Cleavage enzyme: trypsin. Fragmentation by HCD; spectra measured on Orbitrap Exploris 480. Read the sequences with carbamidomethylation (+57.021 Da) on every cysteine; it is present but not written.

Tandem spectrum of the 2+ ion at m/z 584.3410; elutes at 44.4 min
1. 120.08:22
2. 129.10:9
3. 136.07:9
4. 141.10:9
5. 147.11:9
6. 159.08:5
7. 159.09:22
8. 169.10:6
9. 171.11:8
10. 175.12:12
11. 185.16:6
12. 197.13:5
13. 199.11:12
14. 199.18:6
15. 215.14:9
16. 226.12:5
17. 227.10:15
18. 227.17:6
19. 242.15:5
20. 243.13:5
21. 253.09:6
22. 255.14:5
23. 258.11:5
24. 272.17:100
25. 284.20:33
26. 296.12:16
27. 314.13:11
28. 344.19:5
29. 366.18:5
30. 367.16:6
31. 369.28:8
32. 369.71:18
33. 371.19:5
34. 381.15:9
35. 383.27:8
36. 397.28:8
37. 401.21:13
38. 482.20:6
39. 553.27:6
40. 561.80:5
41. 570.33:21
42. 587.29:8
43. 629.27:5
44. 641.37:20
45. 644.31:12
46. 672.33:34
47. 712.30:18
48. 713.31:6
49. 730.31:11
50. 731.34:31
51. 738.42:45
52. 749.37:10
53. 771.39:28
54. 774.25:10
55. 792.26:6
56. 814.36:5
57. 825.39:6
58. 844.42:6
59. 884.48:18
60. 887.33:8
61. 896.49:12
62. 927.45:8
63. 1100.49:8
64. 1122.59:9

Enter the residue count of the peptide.
11 residues long.

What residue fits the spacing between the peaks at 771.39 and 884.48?
The distance between the peaks is 113.09, which fits the residue mass of leucine or isoleucine (L/I), 113.08.

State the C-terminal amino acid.
Arginine [R].

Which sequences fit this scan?
LGILVGVEDPR (99%)

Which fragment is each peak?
{"b2": 171.11, "y1": 175.12, "y2-NH3": 255.14, "y2": 272.17, "b3": 284.20, "a4": 369.28, "b4": 397.28, "y6": 672.33, "y7": 771.39, "y8": 884.48}